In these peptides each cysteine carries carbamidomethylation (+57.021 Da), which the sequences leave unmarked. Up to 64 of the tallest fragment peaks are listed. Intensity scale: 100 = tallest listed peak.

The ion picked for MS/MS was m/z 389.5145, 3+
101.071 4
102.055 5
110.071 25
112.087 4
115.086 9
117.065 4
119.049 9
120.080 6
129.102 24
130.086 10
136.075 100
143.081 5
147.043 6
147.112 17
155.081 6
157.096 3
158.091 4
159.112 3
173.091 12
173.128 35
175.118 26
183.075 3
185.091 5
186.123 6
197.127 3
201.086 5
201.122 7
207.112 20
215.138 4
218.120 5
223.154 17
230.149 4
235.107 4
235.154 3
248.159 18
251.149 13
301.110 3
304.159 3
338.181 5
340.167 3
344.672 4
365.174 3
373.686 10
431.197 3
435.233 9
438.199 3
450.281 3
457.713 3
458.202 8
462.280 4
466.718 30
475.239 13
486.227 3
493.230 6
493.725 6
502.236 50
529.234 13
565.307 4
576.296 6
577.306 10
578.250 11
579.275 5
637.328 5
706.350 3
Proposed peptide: YAADRN(deam)HYR - confident
PTMs: deamidation on N6; Molecular formula: C50H71N17O16; Calculated mass: 1165.5265 Da; Share of listed intensity explained: 50%; Backbone bonds with an ion: 7 of 8; Protein's organism: Homo sapiens; Stretches of unproven order: R5-N6
Fragment ions:
175.118 y(1)
338.181 y(2)
475.239 y(3)
373.686 y(5)^2+
431.197 y(6)^2+
466.718 y(7)^2+
502.236 y(8)^2+
235.107 b(2)
158.091 y(1)-NH3
365.174 y(5)-NH3^2+
457.713 y(7)-H2O^2+
458.202 y(7)-NH3^2+
493.230 y(8)-H2O^2+
493.725 y(8)-NH3^2+
207.112 a(2)
115.086 internal AA-CO
143.081 internal AA
110.071 imm. H
112.087 imm. R-NH3
136.075 imm. Y

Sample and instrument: The sample analysed here came from Homo sapiens. Sample details: material: colorectal tissue, microdissected cells (FFPE); clinical group: adenoma. The digesting enzyme was trypsin. Peptide fragmentation: HCD.